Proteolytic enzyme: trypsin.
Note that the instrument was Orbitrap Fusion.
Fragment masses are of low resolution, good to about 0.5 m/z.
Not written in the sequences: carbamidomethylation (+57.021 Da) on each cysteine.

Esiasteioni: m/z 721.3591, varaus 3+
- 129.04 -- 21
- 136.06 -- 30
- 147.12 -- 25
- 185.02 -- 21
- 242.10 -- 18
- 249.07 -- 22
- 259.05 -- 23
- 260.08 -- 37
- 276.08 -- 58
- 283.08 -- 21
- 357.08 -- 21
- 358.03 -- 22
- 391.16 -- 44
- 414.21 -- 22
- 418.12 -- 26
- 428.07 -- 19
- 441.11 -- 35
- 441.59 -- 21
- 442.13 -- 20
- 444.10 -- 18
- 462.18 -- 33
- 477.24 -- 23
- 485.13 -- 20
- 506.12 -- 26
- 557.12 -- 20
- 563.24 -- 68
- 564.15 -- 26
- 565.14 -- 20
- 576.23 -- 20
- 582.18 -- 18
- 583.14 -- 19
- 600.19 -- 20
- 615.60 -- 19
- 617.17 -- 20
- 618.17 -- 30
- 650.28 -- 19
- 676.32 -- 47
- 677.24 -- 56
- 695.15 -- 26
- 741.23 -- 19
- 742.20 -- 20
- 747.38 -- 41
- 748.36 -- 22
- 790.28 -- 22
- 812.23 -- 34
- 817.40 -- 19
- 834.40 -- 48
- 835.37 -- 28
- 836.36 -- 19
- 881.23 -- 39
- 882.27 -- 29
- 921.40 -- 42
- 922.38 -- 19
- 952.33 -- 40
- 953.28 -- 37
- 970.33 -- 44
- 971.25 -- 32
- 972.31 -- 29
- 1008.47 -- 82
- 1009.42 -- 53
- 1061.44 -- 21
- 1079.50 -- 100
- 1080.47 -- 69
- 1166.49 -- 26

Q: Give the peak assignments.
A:
1079.50 y(11)
1008.47 y(10) or b(20)++
1080.47 y(11) iso1
563.24 y(5)
276.08 b(2)
834.40 y(8)
676.32 y(6)
391.16 y(3)
970.33 b(9)
921.40 y(9)
747.38 y(7)
952.33 b(19)++ or b(9)-H2O
260.08 y(2)
812.23 b(7)
462.18 y(4)
971.25 b(9) iso1
835.37 y(8) iso1
506.12 b(4)-H2O
147.12 y(1)
259.05 b(2)-NH3
748.36 y(7) iso1
129.04 y(1)-H2O
922.38 y(9) iso1
741.23 b(6)
817.40 y(8)-NH3
242.10 y(2)-H2O

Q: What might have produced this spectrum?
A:
1. FQTFGCASAIASSSALTAMLK: 99%

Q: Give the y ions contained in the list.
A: y1, y2, y3, y4, y5, y6, y7, y8, y9 and y11.

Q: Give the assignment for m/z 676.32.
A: m/z 676.32 is y(6): the last 6 residues (LTAMLK), charge 1+.

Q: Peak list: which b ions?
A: b2, b6, b7 and b9.

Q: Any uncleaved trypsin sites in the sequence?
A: No, none.